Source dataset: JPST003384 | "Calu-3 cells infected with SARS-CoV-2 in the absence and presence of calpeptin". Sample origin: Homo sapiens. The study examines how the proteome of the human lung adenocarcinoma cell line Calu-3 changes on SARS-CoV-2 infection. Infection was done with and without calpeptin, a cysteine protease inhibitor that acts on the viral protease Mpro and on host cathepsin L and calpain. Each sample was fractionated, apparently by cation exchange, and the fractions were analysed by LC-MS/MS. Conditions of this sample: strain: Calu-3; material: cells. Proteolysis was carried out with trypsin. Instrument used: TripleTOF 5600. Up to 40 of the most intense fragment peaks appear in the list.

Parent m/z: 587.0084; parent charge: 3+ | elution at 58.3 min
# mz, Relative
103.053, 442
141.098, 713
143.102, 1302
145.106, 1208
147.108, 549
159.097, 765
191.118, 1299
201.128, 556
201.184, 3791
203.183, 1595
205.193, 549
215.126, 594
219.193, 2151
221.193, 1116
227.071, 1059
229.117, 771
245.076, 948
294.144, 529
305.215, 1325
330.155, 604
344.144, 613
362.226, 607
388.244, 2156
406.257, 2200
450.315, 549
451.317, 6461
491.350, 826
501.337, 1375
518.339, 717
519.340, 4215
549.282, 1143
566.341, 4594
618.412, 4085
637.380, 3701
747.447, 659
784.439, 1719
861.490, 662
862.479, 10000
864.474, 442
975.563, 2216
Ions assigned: y1 at 451.317, y2 at 566.341, y3 at 637.380, y4 at 784.439, b1 at 406.257, b2 at 519.340, b3 at 618.412, b4 at 747.447, b5 at 862.479, b6 at 975.563, b2-H2O at 501.337, a2 at 491.350, int(VE) at 229.117, int(ED) at 245.076, int(VED) at 344.144
Peptide call: [iTRAQ8plex]-TLVEDLFADK[iTRAQ8plex] (0.99)
Elemental formula: C66[13C]14H131N17[15N]2O24
Calculated mass: 1758.0025 Da
Precursor error: +0.5 ppm
Explained intensity: 63%
Cleavages seen: 9 of 9
Protein match: U5 small nuclear ribonucleoprotein 200 kDa helicase (SNRNP200, O75643)
Position in protein: 795-804
Species: Homo sapiens
Precursor neutral mass: 1758.003 Da
Residues whose order the peaks leave open: none